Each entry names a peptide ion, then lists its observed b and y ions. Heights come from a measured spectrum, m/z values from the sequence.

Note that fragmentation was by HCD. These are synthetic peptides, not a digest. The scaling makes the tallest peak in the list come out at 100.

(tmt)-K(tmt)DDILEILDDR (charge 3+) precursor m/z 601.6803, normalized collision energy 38
picco 409.245: 100 = b3(2+)
picco 290.146: 98 = y2
picco 586.850: 72 = b6(2+)
picco 175.119: 48 = y1
picco 351.731: 29 = b2(2+)
picco 757.448: 24 = b9(2+)
picco 522.329: 22 = b5(2+)
picco 643.392: 20 = b7(2+)
picco 465.787: 18 = b4(2+)
picco 986.552: 11 = y8
picco 631.341: 8 = y5
picco 814.961: 7 = b10(2+)
picco 760.384: 6 = y6
picco 873.468: 6 = y7
picco 518.257: 5 = y4
picco 1101.579: 5 = y9
picco 405.173: 4 = y3
picco 699.934: 4 = b8(2+)
picco 817.482: 4 = b3
picco 294.218: 3 = b1(2+)
picco 1172.693: 3 = b6
picco 930.566: 2 = b4
picco 1043.650: 1 = b5
picco 1216.606: 1 = y10

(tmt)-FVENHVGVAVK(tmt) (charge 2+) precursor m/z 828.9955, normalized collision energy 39
picco 377.239: 100 = b1
picco 376.276: 94 = y1
picco 702.471: 93 = y5
picco 719.393: 89 = b4
picco 856.451: 76 = b5
picco 605.350: 66 = b3
picco 546.381: 60 = y3
picco 476.307: 47 = b2
picco 475.344: 45 = y2
picco 801.540: 38 = y6
picco 955.520: 24 = b6
picco 1012.541: 22 = b7
picco 428.729: 17 = b5(2+)
picco 1111.610: 15 = b8
picco 645.450: 14 = y4
picco 506.774: 13 = b7(2+)
picco 1182.647: 12 = b9
picco 1052.641: 7 = y8
picco 1181.684: 7 = y9
picco 478.264: 5 = b6(2+)
picco 1280.752: 5 = y10
picco 1281.715: 4 = b10
picco 591.827: 3 = b9(2+)

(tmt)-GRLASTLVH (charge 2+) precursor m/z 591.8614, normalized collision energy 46
picco 156.077: 100 = y1
picco 815.494: 12 = b6
picco 255.145: 6 = y2
picco 443.293: 6 = b2
picco 928.578: 6 = b7
picco 408.250: 5 = b6(2+)
picco 714.446: 4 = b5
picco 287.192: 2 = b1
picco 357.727: 2 = b5(2+)
picco 464.793: 2 = b7(2+)
picco 627.414: 2 = b4